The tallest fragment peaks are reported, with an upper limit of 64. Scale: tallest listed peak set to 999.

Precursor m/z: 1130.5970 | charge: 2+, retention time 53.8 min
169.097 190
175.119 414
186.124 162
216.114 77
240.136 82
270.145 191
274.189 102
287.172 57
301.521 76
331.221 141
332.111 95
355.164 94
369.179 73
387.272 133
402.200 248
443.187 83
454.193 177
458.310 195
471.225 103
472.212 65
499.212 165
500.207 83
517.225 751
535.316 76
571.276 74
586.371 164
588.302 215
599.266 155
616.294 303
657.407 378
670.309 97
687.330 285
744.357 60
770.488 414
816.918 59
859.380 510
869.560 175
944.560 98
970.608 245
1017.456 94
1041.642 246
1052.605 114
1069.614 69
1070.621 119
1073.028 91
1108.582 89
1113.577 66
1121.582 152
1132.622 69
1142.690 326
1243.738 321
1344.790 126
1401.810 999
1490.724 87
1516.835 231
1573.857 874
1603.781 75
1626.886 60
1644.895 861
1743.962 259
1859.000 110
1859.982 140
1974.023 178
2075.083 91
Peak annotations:
y1 175.119
b1 186.124
b2-NH3 270.145
y2 274.189
b2 287.172
internal-TDD 332.111
y3 387.272
b3 402.200
y4 458.310
b4-H2O 499.212
b4 517.225
y5 586.371
a5 588.302
b5-NH3 599.266
b5 616.294
y6 657.407
b6-NH3 670.309
b6 687.330
b7 744.357
y7 770.488
b8 859.380
y8 869.560
y9 970.608
b10 1017.456
y10 1041.642
prec-H2O 2+ 1121.582
y11 1142.690
y12 1243.738
y13 1344.790
y14 1401.810
y15 1516.835
y16 1573.857
b16 1603.781
y17-H2O 1626.886
y17 1644.895
y18 1743.962
y19 1859.000
y20 1974.023
y21 2075.083
Possible identities:
1. [Carbamidomethyl]-KTDDVAGDGTTTATVLAQALVR | 90%
Modified residues: carbamidomethylation on the N-terminus
Calculated mass: 2259.1707 Da
Precursor error: +3.9 ppm
Matched intensity: 81%
Bond coverage: 21 of 21
Source protein: Chaperonin GroEL (groL, A0ABY6I7C9)
Position in protein: 79-100
Precursor neutral mass: 2259.179 Da
Residues the ladder does not order: none

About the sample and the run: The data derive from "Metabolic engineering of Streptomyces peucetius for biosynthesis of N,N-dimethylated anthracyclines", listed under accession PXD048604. The sample comes from Streptomyces peucetius subsp. caesius. Enzyme used for proteolysis: trypsin. Setup: Q Exactive HF, HCD.